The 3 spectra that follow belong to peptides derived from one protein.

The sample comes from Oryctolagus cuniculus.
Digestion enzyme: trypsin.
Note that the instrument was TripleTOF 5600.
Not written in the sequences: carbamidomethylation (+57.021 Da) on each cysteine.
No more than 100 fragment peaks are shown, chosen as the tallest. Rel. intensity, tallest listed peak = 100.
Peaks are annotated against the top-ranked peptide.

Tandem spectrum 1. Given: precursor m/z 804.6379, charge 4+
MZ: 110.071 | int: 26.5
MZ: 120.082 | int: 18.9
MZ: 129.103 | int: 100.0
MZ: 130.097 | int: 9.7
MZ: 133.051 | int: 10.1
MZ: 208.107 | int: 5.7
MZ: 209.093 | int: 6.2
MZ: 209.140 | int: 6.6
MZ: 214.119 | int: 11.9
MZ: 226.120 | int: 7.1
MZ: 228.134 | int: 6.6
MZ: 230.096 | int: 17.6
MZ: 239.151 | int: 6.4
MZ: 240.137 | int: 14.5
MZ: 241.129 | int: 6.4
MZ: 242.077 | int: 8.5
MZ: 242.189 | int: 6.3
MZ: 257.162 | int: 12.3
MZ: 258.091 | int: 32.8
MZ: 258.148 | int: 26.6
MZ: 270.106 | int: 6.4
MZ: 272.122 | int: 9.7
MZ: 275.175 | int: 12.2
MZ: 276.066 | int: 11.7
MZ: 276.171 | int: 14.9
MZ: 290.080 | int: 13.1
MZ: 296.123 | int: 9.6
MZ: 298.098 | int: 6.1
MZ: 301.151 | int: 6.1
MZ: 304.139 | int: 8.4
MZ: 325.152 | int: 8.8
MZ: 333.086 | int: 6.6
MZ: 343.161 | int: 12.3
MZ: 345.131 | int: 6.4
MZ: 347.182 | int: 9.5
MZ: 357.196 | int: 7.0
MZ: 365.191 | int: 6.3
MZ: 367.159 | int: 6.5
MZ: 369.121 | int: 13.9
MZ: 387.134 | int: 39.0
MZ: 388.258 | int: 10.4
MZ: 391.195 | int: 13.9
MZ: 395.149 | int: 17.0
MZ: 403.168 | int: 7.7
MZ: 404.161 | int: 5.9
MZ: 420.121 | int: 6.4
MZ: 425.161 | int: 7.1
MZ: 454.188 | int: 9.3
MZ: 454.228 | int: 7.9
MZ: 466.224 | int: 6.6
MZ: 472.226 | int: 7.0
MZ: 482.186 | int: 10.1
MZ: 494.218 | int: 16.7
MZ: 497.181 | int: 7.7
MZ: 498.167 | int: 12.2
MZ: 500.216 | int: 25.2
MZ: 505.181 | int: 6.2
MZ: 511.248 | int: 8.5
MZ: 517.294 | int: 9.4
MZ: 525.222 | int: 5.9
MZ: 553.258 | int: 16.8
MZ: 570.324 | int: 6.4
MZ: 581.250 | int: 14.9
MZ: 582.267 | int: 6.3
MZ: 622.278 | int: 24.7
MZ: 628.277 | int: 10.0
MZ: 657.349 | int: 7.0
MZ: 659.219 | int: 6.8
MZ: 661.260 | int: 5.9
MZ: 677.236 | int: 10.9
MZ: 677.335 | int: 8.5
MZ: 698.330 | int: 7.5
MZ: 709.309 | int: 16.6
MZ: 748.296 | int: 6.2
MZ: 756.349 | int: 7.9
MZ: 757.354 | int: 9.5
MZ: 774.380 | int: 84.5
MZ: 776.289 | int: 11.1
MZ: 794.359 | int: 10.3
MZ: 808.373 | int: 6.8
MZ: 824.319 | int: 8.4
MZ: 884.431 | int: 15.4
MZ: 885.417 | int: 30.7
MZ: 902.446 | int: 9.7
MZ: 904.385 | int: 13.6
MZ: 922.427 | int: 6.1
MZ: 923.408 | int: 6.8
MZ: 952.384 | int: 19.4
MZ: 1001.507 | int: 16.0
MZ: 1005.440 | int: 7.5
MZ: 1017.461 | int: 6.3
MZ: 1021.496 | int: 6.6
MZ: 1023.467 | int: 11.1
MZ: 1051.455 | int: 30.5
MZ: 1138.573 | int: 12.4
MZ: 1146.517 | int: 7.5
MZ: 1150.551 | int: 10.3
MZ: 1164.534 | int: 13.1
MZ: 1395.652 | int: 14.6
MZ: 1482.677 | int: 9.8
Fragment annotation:
m/z 275.175: y_2
m/z 388.258: y_3
m/z 517.294: y_4
m/z 677.335: y_5
m/z 774.380: y_6
m/z 902.446: y_7
m/z 1001.507: y_8
m/z 1138.573: y_9
m/z 1395.652: y_11
m/z 698.330: y_11++
m/z 1482.677: y_12
m/z 276.171: b_2
m/z 391.195: b_3
m/z 824.319: b_7
m/z 952.384: b_9
m/z 1051.455: b_10
m/z 1164.534: b_11
m/z 129.103: y_1-H2O
m/z 257.162: y_2-H2O
m/z 258.148: y_2-NH3
m/z 757.354: y_6-NH3
m/z 884.431: y_7-H2O
m/z 885.417: y_7-NH3
m/z 1146.517: b_11-H2O
m/z 228.134: internal AGV
m/z 301.151: internal NVS
m/z 325.152: internal EVN-H2O
m/z 333.086: internal DCG
m/z 343.161: internal EVN
m/z 365.191: internal HVQ
m/z 369.121: internal PCE-H2O
m/z 387.134: internal PCE
m/z 395.149: internal PCH
m/z 403.168: internal CEL
m/z 404.161: internal KDC
m/z 420.121: internal DCGS
m/z 482.186: internal SPCH
m/z 494.218: internal PCHV
m/z 500.216: internal PCEL
m/z 525.222: internal CHVQ
m/z 622.278: internal PCHVQ
m/z 628.277: internal PCELQ
m/z 110.071: imm. H
m/z 120.082: imm. F
Putative peptide: FKDCGSEAGVIKEVNVSPCHVQPCELQK
Probability correct: 99%

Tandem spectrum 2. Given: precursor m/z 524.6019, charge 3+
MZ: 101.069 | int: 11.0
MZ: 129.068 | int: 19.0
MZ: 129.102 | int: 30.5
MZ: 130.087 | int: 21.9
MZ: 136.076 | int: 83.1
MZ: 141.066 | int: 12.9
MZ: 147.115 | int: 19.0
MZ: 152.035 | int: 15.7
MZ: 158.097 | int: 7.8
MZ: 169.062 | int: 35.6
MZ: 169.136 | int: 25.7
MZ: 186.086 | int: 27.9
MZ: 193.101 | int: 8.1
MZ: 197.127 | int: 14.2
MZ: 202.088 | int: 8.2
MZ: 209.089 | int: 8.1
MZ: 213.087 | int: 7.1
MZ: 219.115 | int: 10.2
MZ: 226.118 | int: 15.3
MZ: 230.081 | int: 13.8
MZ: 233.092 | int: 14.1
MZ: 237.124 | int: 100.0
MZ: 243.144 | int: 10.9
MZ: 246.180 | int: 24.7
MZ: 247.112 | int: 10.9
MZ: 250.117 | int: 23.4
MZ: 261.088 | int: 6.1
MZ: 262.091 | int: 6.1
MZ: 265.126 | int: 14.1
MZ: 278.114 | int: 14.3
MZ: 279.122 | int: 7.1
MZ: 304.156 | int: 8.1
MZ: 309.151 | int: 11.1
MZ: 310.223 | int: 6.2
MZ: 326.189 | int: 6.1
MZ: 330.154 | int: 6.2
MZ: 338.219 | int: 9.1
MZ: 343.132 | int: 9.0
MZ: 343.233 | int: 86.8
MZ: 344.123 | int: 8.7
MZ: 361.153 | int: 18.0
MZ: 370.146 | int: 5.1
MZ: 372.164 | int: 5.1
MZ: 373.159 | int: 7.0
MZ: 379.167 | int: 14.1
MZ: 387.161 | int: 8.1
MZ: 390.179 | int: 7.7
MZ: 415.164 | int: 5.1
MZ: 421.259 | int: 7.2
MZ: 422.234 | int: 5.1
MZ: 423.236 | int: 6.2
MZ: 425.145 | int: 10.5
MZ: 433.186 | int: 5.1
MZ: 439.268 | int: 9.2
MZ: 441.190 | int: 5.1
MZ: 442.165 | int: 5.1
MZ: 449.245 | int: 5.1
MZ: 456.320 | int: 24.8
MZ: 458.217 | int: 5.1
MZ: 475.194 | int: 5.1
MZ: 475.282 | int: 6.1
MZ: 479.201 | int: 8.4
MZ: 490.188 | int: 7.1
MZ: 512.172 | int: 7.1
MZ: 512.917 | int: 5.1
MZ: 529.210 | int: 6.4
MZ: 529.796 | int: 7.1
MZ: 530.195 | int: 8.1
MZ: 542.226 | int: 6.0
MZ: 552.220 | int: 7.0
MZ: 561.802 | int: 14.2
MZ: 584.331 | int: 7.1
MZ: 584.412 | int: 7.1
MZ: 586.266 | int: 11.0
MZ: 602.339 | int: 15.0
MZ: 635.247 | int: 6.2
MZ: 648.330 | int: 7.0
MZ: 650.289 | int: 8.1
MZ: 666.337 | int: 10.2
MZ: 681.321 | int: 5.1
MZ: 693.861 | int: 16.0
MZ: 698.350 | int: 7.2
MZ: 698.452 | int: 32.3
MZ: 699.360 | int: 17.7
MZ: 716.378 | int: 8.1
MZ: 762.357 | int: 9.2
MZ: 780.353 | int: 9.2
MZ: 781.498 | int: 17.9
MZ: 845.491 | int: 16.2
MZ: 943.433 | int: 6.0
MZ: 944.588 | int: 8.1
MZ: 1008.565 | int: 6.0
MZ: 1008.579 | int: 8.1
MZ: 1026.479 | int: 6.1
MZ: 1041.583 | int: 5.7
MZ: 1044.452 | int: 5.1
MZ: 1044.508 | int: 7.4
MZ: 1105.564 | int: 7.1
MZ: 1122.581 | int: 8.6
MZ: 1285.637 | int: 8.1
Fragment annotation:
m/z 147.115: y_1
m/z 246.180: y_2
m/z 343.233: y_3
m/z 456.320: y_4
m/z 584.412: y_5
m/z 698.452: y_6
m/z 845.491: y_7
m/z 1008.565: y_8
m/z 1122.581: y_9
m/z 561.802: y_9++
m/z 1285.637: y_10
m/z 693.861: y_11++
m/z 186.086: b_2
m/z 129.102: y_1-H2O
m/z 130.087: y_1-NH3
m/z 1105.564: y_9-NH3
m/z 169.062: b_2-NH3
m/z 390.179: internal M[Oxidation]NK
m/z 425.145: internal NYM[Oxidation]
m/z 542.226: internal TYNY
m/z 101.069: imm. Q
m/z 136.076: imm. Y
Putative peptide: GQTYNYM[Oxidation]NKLPVK
Probability correct: 99%

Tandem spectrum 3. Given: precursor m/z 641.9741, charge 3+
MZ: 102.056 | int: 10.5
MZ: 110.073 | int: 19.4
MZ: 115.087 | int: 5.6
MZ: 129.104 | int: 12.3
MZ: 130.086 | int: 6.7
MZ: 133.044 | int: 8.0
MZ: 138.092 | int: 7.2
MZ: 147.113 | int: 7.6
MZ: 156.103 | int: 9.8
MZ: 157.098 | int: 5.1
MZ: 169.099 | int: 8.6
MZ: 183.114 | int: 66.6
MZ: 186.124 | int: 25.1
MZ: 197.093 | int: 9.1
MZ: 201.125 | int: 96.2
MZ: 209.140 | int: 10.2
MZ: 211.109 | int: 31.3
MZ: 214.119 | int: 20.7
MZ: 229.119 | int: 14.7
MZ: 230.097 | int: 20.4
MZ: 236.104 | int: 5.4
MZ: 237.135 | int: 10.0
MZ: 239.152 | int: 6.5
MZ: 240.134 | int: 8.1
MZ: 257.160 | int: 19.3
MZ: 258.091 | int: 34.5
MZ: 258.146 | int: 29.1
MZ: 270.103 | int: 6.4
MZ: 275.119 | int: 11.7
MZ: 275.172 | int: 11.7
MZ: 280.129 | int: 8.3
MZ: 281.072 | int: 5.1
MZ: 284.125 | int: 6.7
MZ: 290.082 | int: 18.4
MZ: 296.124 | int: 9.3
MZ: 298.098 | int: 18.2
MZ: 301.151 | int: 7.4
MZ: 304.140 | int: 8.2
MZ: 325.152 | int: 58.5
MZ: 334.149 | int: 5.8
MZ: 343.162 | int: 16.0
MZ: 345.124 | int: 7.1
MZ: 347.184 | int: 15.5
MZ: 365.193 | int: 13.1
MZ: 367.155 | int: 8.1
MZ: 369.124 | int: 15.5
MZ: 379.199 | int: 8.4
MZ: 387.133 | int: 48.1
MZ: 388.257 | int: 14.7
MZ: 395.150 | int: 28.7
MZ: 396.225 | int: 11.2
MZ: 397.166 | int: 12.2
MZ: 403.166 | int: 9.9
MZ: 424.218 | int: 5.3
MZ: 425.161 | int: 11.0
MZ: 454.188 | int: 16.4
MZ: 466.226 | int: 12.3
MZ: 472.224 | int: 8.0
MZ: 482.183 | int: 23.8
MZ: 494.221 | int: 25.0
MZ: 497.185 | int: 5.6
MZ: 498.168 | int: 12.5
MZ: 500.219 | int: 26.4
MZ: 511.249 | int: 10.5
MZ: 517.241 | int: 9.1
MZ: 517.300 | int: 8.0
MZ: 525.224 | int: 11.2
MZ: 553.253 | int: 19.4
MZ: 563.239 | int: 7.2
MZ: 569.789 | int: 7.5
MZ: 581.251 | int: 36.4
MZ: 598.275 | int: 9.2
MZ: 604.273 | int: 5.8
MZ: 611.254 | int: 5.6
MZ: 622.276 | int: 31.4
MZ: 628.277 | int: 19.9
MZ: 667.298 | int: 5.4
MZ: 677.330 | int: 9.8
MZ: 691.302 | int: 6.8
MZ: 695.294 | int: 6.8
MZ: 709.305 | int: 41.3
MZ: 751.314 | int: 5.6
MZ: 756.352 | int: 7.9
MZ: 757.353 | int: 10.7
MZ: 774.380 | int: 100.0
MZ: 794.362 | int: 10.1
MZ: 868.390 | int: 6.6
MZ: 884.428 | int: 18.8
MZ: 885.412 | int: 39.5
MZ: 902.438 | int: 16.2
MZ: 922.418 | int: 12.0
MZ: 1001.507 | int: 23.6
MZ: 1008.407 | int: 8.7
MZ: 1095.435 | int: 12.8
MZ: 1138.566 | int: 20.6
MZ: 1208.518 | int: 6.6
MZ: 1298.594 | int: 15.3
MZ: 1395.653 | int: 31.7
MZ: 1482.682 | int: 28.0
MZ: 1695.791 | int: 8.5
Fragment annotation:
m/z 147.113: y_1
m/z 275.172: y_2
m/z 388.257: y_3
m/z 517.300: y_4
m/z 677.330: y_5
m/z 774.380: y_6
m/z 902.438: y_7
m/z 1001.507: y_8
m/z 1138.566: y_9
m/z 569.789: y_9++
m/z 1298.594: y_10
m/z 1395.653: y_11
m/z 1482.682: y_12
m/z 1695.791: y_14
m/z 229.119: b_2
m/z 343.162: b_3
m/z 129.104: y_1-H2O
m/z 130.086: y_1-NH3
m/z 257.160: y_2-H2O
m/z 258.146: y_2-NH3
m/z 757.353: y_6-NH3
m/z 884.428: y_7-H2O
m/z 885.412: y_7-NH3
m/z 211.109: b_2-H2O
m/z 325.152: b_3-H2O
m/z 424.218: b_4-H2O
m/z 511.249: b_5-H2O
m/z 102.056: a_1
m/z 201.125: a_2
m/z 186.124: internal VN-CO
m/z 209.140: internal HV-CO
m/z 214.119: internal VN
m/z 230.097: internal PC-CO
m/z 237.135: internal HV
m/z 258.091: internal PC
m/z 270.103: internal CH-CO
m/z 290.082: internal CE
m/z 298.098: internal CH
m/z 301.151: internal NVS
m/z 345.124: internal SPC
m/z 365.193: internal HVQ
m/z 369.124: internal PCE-H2O
m/z 387.133: internal PCE
m/z 395.150: internal PCH
m/z 397.166: internal CHV
m/z 403.166: internal CEL
m/z 482.183: internal SPCH
m/z 494.221: internal PCHV
m/z 500.219: internal PCEL
m/z 525.224: internal CHVQ
m/z 622.276: internal PCHVQ
m/z 628.277: internal PCELQ
m/z 110.073: imm. H
m/z 133.044: imm. C(cam)
Putative peptide: EVNVSPCHVQPCELQK
Probability correct: 99%

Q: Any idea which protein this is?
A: NPC intracellular cholesterol transporter 2 (NPC2, A0A5F9DW63).

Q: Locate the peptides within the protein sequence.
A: FKDCGSEAGVIKEVNVSPCHVQPCELQK (25-52), EVNVSPCHVQPCELQK (37-52), GQTYNYMNKLPVK (105-117).

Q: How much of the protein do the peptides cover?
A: They cover 20% of the protein, 41 of its 202 residues.